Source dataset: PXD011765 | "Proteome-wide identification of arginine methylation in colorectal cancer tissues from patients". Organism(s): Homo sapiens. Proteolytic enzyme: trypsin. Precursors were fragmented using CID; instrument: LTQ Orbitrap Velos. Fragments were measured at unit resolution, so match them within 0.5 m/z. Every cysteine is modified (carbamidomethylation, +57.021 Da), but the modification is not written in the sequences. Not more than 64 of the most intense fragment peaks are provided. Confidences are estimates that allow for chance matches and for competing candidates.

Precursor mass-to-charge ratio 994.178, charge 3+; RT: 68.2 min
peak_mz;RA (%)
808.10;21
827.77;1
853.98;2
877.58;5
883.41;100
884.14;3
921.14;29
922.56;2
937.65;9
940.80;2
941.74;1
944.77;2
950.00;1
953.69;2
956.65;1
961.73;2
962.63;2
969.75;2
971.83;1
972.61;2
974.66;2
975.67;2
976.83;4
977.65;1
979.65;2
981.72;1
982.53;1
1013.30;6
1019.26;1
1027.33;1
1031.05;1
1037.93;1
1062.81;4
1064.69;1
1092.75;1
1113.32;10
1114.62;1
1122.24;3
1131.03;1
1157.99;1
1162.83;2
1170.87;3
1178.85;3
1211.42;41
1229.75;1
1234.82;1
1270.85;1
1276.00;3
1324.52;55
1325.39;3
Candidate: GYLPEPVTVTW[Dioxidation]NSGTLTNGVRTFPSVR
Assignment confidence: very low, 25%
Also possible: none of these (medium, 75%)
Precursor neutral mass: 2979.512 Da
Fragment matches:
ion	m/z
y18^2	1013.30
y19^2	1062.81
y20^2	1113.32
y22^2	1211.42
y22^3	808.10
y23^2	1276.00
y24^2	1324.52
y24^3	883.41
y25^3	921.14